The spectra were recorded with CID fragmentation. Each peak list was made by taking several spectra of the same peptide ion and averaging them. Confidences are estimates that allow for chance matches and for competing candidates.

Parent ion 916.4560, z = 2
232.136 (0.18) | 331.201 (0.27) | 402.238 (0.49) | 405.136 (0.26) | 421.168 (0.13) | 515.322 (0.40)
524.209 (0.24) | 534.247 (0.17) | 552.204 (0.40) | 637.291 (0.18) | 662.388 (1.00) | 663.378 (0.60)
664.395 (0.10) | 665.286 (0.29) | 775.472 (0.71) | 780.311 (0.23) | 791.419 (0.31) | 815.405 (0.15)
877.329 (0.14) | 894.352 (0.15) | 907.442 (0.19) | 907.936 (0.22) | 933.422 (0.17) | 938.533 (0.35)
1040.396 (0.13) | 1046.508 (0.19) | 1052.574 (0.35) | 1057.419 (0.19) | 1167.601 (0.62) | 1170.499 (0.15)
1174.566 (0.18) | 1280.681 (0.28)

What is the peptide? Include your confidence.
1. MASDFLDNYIFLAVGR	99%

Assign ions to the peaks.
y2+: 232.136
y3+: 331.201
y4+: 402.238
y5+: 515.322
y6+: 662.388
y7+: 775.472
y8+: 938.533
y9+: 1052.574
y10+: 1167.601
y11+: 1280.681
y14++: 815.405
b4+: 405.136
b5+: 552.204
b6+: 665.286
b7+: 780.311
b8+: 894.352
b9+: 1057.419
b10+: 1170.499
b8-NH3+: 877.329
b9-NH3+: 1040.396
a5+: 524.209
a6+: 637.291
parent-H2O++: 907.442
parent-NH3++: 907.936
ASDF internal: 421.168

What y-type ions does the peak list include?
y2, y3, y4, y5, y6, y7, y8, y9, y10, y11 and y14.

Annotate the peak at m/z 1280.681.
At m/z 1280.681: y11+, corresponding to the last 11 residues (LDNYIFLAVGR), charge 1+.

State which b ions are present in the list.
b4, b5, b6, b7, b8, b9 and b10.